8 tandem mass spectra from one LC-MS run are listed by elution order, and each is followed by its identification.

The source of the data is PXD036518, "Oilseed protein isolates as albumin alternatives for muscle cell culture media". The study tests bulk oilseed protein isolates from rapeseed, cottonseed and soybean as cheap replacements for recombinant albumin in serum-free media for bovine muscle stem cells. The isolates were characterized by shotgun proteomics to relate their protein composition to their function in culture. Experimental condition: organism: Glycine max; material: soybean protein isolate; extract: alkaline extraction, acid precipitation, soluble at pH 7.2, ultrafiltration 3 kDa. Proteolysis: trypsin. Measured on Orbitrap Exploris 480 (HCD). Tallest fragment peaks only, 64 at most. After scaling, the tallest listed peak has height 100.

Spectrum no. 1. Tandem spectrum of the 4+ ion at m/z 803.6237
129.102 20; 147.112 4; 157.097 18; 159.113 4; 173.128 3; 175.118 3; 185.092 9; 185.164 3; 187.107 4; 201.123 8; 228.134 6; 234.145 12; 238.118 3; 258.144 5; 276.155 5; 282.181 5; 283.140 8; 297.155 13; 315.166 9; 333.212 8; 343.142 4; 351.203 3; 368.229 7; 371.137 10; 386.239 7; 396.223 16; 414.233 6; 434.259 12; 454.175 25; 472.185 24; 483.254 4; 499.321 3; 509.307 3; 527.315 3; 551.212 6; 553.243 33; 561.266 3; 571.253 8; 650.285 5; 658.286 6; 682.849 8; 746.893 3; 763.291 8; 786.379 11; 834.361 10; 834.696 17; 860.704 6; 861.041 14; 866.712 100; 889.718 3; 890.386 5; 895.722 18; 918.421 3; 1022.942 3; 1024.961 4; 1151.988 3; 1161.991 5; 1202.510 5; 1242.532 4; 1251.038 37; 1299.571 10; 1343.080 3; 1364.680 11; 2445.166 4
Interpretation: GGLSVISPPTEEQQQRPEEEEKPDC[Carbamidomethyl]DEK, high, 90%
Peak identities: 129.102 = y1-H2O | 147.112 = y1 | 157.097 = int. SP-CO | 159.113 = int. SV-CO | 173.128 = int. LS-CO | 185.092 = int. SP | 187.107 = int. SV | 201.123 = int. LS | 228.134 = b3 | 258.144 = y2-H2O | 276.155 = y2 | 297.155 = b4-H2O | 315.166 = b4 | 386.239 = a5 | 396.223 = b5-H2O | 414.233 = b5 | 499.321 = a6 | 509.307 = b6-H2O | 527.315 = b6 | 551.212 = y4 | 763.291 = y6 | 834.361 = y20³⁺ | 834.696 = y20³⁺ iso1 | 866.712 = y21³⁺ | 895.722 = y22³⁺ | 1022.942 = y16²⁺ | 1151.988 = y18²⁺ | 1202.510 = y19²⁺ | 1242.532 = y20-NH3²⁺ | 1251.038 = y20²⁺ | 1299.571 = y21²⁺ | 1343.080 = y22²⁺

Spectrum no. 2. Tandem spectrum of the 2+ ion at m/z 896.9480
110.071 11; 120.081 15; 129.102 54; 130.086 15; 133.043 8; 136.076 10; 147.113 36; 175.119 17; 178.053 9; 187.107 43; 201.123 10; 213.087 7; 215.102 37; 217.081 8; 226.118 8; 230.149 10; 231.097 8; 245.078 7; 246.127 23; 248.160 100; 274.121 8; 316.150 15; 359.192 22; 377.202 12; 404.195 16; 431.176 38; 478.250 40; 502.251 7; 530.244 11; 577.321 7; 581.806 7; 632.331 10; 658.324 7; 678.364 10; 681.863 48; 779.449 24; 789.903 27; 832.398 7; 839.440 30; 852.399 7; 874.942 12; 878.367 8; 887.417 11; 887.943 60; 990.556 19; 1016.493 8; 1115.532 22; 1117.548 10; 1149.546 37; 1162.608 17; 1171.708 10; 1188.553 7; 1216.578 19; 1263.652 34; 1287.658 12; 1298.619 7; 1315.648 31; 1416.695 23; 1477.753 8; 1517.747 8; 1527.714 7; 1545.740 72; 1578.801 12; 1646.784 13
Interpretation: DVTDVTGDRGVTVTETK, very high, 99%
Peak identities: 129.102 = y1-H2O | 130.086 = y1-NH3 | 147.113 = y1 | 187.107 = a2 | 201.123 = int. VT | 213.087 = int. TE-H2O | 215.102 = b2 | 217.081 = int. TD | 230.149 = y2-H2O | 231.097 = int. TE | 248.160 = y2 | 316.150 = b3 | 359.192 = y3-H2O | 377.202 = y3 | 431.176 = b4 | 478.250 = y4 | 502.251 = a5 | 530.244 = b5 | 577.321 = y5 | 581.806 = y11²⁺ | 632.331 = y12²⁺ | 658.324 = b13²⁺ | 678.364 = y6 | 681.863 = y13²⁺ | 789.903 = y15²⁺ | 839.440 = y16²⁺ | 887.943 = precursor-H2O²⁺ | 990.556 = y9 | 1115.532 = b11 | 1162.608 = y11 | 1216.578 = b12 | 1263.652 = y12 | 1287.658 = a13 | 1298.619 = b13-NH3 | 1315.648 = b13 | 1416.695 = b14 | 1477.753 = y14 | 1517.747 = a15 | 1527.714 = b15-H2O | 1545.740 = b15 | 1578.801 = y15 | 1646.784 = b16

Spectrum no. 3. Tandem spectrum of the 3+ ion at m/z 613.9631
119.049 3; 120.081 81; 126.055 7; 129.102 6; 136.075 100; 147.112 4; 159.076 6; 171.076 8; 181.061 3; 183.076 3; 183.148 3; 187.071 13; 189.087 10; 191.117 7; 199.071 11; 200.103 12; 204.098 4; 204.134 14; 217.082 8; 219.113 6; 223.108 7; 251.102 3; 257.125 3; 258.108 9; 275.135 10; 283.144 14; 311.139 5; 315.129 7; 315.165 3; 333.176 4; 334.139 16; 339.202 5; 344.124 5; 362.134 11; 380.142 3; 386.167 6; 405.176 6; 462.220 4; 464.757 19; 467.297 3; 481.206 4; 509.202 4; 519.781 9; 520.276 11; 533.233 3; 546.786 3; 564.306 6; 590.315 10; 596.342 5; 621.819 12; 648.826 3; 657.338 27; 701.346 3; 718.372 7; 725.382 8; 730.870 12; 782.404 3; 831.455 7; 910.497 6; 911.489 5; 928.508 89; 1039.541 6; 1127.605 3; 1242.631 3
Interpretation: ESYFADAQPLQKEEGK, very high, 99%
Peak identities: 120.081 = immonium F | 129.102 = y1-H2O | 136.075 = immonium Y | 147.112 = y1 | 159.076 = int. AD-CO | 187.071 = int. AD | 189.087 = a2 | 191.117 = int. FA-CO | 199.071 = b2-H2O | 200.103 = int. AQ | 204.134 = y2 | 217.082 = b2 | 219.113 = int. FA | 223.108 = int. SY-CO | 251.102 = int. SY | 258.108 = int. ADA | 283.144 = int. YF-CO | 311.139 = int. YF | 315.129 = int. DAQ | 315.165 = y3-H2O | 333.176 = y3 | 334.139 = int. FAD | 339.202 = int. QPL | 362.134 = b3-H2O | 380.142 = b3 | 386.167 = int. ADAQ | 405.176 = int. FADA | 462.220 = y4 | 464.757 = y8²⁺ | 467.297 = int. PLQK | 509.202 = b4-H2O | 519.781 = y9-H2O²⁺ | 520.276 = y9-NH3²⁺ | 564.306 = y10²⁺ | 590.315 = y5 | 596.342 = int. PLQKE | 621.819 = y11²⁺ | 648.826 = y12-NH3²⁺ | 657.338 = y12²⁺ | 701.346 = y6-NH3 | 718.372 = y6 | 725.382 = int. PLQKEE | 730.870 = y13²⁺ | 831.455 = y7 | 910.497 = y8-H2O | 911.489 = y8-NH3 | 928.508 = y8 | 1039.541 = y9-NH3 | 1127.605 = y10 | 1242.631 = y11

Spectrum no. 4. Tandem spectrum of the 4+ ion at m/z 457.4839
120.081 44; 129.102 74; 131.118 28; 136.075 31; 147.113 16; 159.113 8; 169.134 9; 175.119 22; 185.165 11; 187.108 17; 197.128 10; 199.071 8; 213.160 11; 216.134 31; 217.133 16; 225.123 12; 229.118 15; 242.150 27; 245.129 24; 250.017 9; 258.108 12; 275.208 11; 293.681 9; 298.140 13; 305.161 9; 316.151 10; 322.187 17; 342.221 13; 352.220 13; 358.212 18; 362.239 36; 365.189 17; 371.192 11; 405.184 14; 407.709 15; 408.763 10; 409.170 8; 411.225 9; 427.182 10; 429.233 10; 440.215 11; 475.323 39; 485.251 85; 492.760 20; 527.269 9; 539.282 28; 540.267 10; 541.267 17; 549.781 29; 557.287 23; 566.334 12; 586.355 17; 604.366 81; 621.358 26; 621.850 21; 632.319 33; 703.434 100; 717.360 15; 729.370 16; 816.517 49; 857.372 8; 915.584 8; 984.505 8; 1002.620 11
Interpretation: LKVREDENNPFYFR, high, 90%
Peak identities: 120.081 = immonium F | 136.075 = immonium Y | 175.119 = y1 | 305.161 = y2-NH3 | 322.187 = y2 | 365.189 = y5²⁺ | 485.251 = y3 | 492.760 = b8²⁺ | 541.267 = b9-NH3²⁺ | 549.781 = b9²⁺ | 632.319 = y4 | 729.370 = y5 | 984.505 = b8
Looks chimeric with: LQESVIVEISKK, charge 3, m/z 458.27; its peaks: 147.113 = y1 | 242.150 = b2 | 275.208 = y2 | 362.239 = y3 | 371.192 = b3 | 475.323 = y4 | 604.366 = y5 | 703.434 = y6 | 816.517 = y7 | 915.584 = y8 | 1002.620 = y9

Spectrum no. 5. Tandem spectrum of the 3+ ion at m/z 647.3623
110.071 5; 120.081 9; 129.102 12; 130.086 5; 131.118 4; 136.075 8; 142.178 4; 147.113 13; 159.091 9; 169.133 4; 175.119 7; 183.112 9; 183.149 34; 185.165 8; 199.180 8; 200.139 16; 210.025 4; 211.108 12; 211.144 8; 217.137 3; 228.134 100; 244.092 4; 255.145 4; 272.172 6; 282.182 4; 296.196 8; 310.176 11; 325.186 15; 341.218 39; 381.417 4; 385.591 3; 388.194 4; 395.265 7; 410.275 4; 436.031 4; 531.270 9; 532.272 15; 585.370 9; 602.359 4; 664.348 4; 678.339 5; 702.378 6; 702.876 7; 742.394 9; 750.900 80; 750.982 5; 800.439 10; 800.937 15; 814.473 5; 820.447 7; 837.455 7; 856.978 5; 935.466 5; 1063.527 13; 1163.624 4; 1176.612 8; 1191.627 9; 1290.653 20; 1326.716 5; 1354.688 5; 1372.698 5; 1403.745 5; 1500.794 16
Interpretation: INLVPINLQDRPAWYK, very high, 99%
Peak identities: 129.102 = y1-H2O | 130.086 = y1-NH3 | 136.075 = immonium Y | 147.113 = y1 | 159.091 = immonium W | 183.149 = int. PI-CO | 200.139 = a2 | 211.108 = b2-NH3 | 211.144 = int. PI | 228.134 = b2 | 244.092 = int. QD | 310.176 = y2 | 325.186 = int. PIN | 341.218 = b3 | 532.272 = y8²⁺ | 664.348 = y5 | 702.378 = y11²⁺ | 702.876 = y11²⁺ iso1 | 742.394 = y12-NH3²⁺ | 750.900 = y12²⁺ | 800.439 = y13²⁺ | 800.937 = y13²⁺ iso1 | 820.447 = y6 | 856.978 = y14²⁺ | 935.466 = y7 | 1063.527 = y8 | 1176.612 = y9 | 1290.653 = y10 | 1403.745 = y11 | 1500.794 = y12

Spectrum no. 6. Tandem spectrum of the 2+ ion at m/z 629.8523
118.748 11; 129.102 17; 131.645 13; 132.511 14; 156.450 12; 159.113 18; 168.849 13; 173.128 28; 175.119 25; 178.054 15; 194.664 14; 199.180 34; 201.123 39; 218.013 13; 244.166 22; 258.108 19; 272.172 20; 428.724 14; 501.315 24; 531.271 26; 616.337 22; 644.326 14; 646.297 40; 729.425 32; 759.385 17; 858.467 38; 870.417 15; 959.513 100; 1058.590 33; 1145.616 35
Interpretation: ISVTELDNVLR, very high, 99%
Peak identities: 173.128 = a2 | 175.119 = y1 | 201.123 = b2 | 501.315 = y4 | 616.337 = y5 | 729.425 = y6 | 858.467 = y7 | 959.513 = y8 | 1058.590 = y9 | 1145.616 = y10

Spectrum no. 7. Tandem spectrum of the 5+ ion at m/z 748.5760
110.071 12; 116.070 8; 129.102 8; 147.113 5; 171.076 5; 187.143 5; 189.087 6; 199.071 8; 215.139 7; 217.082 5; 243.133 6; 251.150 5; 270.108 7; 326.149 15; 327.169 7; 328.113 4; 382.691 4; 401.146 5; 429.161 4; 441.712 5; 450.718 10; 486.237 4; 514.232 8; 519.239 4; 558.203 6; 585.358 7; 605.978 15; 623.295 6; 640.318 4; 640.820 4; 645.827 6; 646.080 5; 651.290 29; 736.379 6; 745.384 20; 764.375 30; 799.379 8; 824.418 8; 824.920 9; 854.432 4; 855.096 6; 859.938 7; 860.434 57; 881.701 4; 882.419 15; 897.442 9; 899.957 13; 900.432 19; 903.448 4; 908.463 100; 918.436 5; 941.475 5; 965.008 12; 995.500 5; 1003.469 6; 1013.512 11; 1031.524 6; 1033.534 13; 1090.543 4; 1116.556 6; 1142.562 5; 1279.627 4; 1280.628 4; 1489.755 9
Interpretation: ESETEKITLEPGDMIHIPAGTPLYIVNRDENEK, high, 90%
Peak identities: 110.071 = immonium H | 129.102 = y1-H2O | 147.113 = y1 | 187.143 = int. IT-CO | 189.087 = a2 | 199.071 = b2-H2O | 215.139 = int. IT | 217.082 = b2 | 243.133 = int. LE | 251.150 = int. IH | 270.108 = int. PGD | 328.113 = b3-H2O | 401.146 = int. PGDM | 429.161 = b4-H2O | 450.718 = b8-H2O²⁺ | 514.232 = int. PGDMI | 519.239 = y4 | 558.203 = b5-H2O | 605.978 = y16³⁺ | 640.318 = y10²⁺ | 640.820 = y10²⁺ iso1 | 651.290 = int. PGDMIH | 736.379 = y12-H2O²⁺ | 745.384 = y12²⁺ | 799.379 = b7-H2O | 824.418 = y14²⁺ | 824.920 = y14²⁺ iso1 | 859.938 = y15²⁺ | 860.434 = y23³⁺ | 899.957 = y16-NH3²⁺ | 900.432 = b8-H2O | 903.448 = y24³⁺ | 908.463 = y16²⁺ | 918.436 = b8 | 965.008 = y17²⁺ | 1003.469 = y8 | 1013.512 = b9-H2O | 1031.524 = b9 | 1033.534 = y18²⁺ | 1116.556 = y9 | 1142.562 = b10-H2O | 1279.627 = y10 | 1280.628 = y10 iso1 | 1489.755 = y12

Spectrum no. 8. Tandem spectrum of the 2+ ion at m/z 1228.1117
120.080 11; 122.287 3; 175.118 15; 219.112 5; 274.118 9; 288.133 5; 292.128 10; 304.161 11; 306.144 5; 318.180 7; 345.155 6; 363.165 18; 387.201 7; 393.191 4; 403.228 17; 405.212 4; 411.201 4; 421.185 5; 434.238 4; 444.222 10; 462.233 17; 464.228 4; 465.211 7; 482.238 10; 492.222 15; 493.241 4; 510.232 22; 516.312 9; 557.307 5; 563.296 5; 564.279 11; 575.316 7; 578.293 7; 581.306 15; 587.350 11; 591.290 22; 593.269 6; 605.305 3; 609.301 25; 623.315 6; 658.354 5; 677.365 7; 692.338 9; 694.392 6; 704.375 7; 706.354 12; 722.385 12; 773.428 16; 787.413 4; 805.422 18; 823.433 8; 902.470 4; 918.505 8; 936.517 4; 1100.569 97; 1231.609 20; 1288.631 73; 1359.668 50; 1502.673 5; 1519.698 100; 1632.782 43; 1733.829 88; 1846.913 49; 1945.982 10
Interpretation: FGSFAVITLC[Carbamidomethyl]AGMPTEWAIVER, very high, 98%
Peak identities: 120.080 = immonium F | 175.118 = y1 | 219.112 = int. FA | 274.118 = b3-H2O | 288.133 = int. SFA-H2O | 292.128 = b3 | 304.161 = y2 | 306.144 = int. SFA | 318.180 = int. FAV | 363.165 = int. GSFA | 403.228 = y3 | 405.212 = int. SFAV | 421.185 = b4-H2O | 482.238 = a5 | 492.222 = b5-H2O | 510.232 = b5 | 516.312 = y4 | 581.306 = a6 | 587.350 = y5 | 591.290 = b6-H2O | 609.301 = b6 | 694.392 = a7 | 704.375 = b7-H2O | 722.385 = b7 | 773.428 = y6 | 805.422 = b8-H2O | 823.433 = b8 | 902.470 = y7 | 918.505 = b9-H2O | 936.517 = b9 | 1100.569 = y9 | 1231.609 = y10 | 1288.631 = y11 | 1359.668 = y12 | 1502.673 = y13-NH3 | 1519.698 = y13 | 1632.782 = y14 | 1733.829 = y15 | 1846.913 = y16 | 1945.982 = y17